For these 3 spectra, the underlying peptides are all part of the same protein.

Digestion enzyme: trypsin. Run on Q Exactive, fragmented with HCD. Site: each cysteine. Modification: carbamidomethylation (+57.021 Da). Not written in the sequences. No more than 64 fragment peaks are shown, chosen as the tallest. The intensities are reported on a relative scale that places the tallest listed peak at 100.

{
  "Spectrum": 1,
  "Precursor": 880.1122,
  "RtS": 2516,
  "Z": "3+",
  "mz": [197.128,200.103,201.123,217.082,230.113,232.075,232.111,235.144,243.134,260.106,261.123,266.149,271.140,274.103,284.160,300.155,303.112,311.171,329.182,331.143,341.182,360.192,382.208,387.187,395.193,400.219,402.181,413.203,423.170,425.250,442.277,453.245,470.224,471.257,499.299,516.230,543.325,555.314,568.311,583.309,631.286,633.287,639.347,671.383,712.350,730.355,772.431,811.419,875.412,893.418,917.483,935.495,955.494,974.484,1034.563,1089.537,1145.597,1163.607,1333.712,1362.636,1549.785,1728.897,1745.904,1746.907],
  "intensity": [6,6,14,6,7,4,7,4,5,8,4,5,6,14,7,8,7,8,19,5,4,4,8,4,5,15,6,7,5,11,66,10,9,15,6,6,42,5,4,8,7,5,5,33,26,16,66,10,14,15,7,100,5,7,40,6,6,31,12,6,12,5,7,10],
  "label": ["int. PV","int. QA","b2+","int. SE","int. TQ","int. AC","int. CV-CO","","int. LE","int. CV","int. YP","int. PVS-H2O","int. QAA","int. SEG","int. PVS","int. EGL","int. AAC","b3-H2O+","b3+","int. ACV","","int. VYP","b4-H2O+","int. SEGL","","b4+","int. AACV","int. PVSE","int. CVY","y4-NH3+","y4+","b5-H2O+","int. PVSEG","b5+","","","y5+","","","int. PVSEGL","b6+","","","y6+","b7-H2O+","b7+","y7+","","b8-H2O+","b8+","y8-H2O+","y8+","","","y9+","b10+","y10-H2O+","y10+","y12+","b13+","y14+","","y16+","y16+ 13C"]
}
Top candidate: SLQAACVYPVSEGLEVYTQTPAVR
Match confidence: high
Other possibilities: none

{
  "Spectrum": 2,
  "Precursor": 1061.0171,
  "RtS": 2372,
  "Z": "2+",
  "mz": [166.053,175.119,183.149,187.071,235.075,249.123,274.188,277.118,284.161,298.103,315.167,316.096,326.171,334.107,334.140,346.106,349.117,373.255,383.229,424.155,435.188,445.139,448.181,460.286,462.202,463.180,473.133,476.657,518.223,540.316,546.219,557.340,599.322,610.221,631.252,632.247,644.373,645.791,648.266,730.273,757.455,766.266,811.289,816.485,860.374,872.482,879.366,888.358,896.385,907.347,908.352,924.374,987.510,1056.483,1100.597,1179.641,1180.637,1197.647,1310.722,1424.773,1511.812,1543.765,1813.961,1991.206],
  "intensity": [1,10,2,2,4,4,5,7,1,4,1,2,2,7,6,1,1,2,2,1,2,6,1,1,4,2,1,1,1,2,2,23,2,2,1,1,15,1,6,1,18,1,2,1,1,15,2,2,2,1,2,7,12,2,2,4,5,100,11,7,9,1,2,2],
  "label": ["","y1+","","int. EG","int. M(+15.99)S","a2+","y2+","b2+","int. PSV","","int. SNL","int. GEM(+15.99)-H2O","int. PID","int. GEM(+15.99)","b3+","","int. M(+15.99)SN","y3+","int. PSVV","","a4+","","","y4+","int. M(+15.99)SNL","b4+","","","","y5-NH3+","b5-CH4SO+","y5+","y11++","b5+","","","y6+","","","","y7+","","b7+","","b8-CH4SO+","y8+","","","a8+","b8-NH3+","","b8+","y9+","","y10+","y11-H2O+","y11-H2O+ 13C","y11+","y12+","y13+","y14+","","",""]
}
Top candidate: FEGEM(+15.99)SNLPIDDLSPSVVR
Match confidence: high
Other possibilities: none

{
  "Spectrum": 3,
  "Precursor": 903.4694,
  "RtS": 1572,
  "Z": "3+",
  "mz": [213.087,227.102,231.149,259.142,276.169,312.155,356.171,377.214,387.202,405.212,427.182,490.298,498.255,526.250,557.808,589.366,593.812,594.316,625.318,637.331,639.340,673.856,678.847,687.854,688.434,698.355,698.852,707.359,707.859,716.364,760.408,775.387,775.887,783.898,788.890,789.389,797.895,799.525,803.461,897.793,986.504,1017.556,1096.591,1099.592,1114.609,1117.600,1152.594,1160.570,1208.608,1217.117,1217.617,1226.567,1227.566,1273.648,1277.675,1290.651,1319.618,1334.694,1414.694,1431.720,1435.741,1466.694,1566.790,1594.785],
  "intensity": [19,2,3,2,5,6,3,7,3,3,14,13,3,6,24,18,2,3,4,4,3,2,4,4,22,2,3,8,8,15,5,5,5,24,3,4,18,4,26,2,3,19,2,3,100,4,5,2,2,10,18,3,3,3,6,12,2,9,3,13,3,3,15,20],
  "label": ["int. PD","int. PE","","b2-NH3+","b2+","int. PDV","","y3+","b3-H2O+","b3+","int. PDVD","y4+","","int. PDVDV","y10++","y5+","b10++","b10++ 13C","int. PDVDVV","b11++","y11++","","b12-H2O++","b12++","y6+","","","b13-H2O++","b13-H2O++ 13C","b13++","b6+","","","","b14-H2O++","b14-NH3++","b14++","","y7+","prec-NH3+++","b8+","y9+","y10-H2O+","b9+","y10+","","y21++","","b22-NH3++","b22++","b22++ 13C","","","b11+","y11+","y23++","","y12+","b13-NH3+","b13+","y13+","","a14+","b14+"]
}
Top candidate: KFEAQRPELSSTGYPDVDVVLTTR
Match confidence: high
Other possibilities: none

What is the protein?
Hydrogenase, Fe-only (Cthe_0342, A3DCA1, Acetivibrio thermocellus).

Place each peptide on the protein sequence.
SLQAACVYPVSEGLEVYTQTPAVR (59-82), FEGEMSNLPIDDLSPSVVR (125-143), KFEAQRPELSSTGYPDVDVVLTTR (360-383).

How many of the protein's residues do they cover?
12% coverage, from 67 of 582 residues.